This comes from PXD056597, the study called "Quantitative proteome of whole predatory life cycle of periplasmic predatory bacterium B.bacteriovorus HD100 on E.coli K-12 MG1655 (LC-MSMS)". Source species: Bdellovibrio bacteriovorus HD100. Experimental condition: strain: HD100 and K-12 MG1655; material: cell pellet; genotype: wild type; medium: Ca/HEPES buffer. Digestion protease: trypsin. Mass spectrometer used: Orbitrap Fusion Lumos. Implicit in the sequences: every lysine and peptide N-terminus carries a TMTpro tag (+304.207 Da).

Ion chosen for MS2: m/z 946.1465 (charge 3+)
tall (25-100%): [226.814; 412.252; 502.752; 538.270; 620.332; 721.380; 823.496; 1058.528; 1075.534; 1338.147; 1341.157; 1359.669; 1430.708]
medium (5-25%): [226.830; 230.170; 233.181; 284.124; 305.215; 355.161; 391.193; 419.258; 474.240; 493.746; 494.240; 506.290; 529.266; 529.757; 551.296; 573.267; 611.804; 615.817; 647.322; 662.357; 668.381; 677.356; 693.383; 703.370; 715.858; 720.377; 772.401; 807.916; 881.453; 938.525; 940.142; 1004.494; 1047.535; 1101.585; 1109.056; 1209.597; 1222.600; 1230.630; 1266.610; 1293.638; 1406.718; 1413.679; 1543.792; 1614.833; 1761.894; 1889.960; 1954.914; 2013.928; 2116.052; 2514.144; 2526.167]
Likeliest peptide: NSNTPEGAFAIAEEYDKSER
Confidence in the match: confident, 99%
Could also be: none
Chemical formula: C110[13C]14H192N28[15N]4O43
Monoisotopic mass: 2835.4172 Da
Error: +0.2 ppm
Matched intensity: 65%
Bonds covered: 16 of 19
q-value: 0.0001
Species: Bdellovibrio bacteriovorus
Fragment ions: internal PEG at 284.124, cleaved tag at 305.215, internal PEGA at 355.161, y3 at 391.193, y4^2+ at 412.252, b1 at 419.258, b2 at 506.290, y6^2+ at 551.296, internal PEGAFA at 573.267, y7^2+ at 615.817, b3 at 620.332, a4 at 693.383, b4-H2O at 703.370, y9^2+ at 715.858, b4 at 721.380, y10^2+ at 772.401, y11^2+ at 807.916, y4 at 823.496, y12^2+ at 881.453, y5 at 938.525, parent-H2O^3+ at 940.142, b7 at 1004.494, a8 at 1047.535, y16^2+ at 1058.528, b8 at 1075.534, y6 at 1101.585, y17^2+ at 1109.056, y19^2+ at 1209.597, b9 at 1222.600, y7 at 1230.630, b10 at 1293.638, y8 at 1359.669, b11 at 1406.718, y9-NH3 at 1413.679, y9 at 1430.708, y10 at 1543.792, y11 at 1614.833, y12 at 1761.894, y14 at 1889.960, b16 at 2013.928, y16 at 2116.052